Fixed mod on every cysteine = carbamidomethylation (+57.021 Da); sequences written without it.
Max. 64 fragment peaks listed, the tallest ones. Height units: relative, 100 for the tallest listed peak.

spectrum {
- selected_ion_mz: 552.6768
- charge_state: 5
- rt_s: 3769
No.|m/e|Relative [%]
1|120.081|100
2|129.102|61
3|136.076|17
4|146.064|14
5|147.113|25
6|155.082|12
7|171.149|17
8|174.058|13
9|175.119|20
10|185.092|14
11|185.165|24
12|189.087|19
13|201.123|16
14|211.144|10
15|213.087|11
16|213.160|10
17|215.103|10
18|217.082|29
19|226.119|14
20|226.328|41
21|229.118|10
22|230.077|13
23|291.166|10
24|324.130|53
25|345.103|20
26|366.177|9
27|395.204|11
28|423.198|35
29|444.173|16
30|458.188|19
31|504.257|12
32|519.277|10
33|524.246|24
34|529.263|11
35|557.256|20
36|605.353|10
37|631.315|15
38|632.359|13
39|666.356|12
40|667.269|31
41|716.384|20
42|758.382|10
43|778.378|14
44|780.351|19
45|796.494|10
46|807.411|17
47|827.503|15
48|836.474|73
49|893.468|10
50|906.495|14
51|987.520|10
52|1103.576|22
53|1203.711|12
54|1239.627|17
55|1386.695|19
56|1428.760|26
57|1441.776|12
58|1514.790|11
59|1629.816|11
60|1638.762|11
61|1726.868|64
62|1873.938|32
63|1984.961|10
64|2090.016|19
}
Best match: VNDDLISEFPDKFGSCVPHTTRPK (90%)
Calculated mass: 2758.3385 Da | Error: +3.3 ppm | Backbone bonds with an ion: 11 of 23 | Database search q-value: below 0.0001 | Neutral mass: 2758.348 Da
Peak identities:
- immonium F, 120.08
- y1-18, 129.10
- y1, 147.11
- internal-NDD, 345.10
- b4, 444.17
- internal-NDDL, 458.19
- a5, 529.26
- b5, 557.26
- y7, 836.47
- y11, 1239.63
- y12, 1386.70
- y13, 1514.79
- y14, 1629.82
- y15, 1726.87
- y16, 1873.94
- y17-18, 1984.96
- y18, 2090.02

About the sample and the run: The material is from Rattus norvegicus. The study asks how androgen deprivation by orchiectomy changes the visual cortex proteome of male Brown Norway rats. It also tests whether brain-targeted estradiol delivery from DHED prodrug eye drops reverses these changes. The discovery comparison is intact (naive) versus orchiectomized rats, n=5 each; a second set compares orchiectomized rats given DHED or vehicle eye drops for 21 days. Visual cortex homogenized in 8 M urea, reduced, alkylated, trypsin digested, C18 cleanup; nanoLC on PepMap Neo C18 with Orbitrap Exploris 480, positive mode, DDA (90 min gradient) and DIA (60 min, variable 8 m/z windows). Conditions of this sample: strain: Brown Norway; material: visual cortex; treatment: orchiectomy. Digestion was done with trypsin. Which instrument? Orbitrap Exploris 480.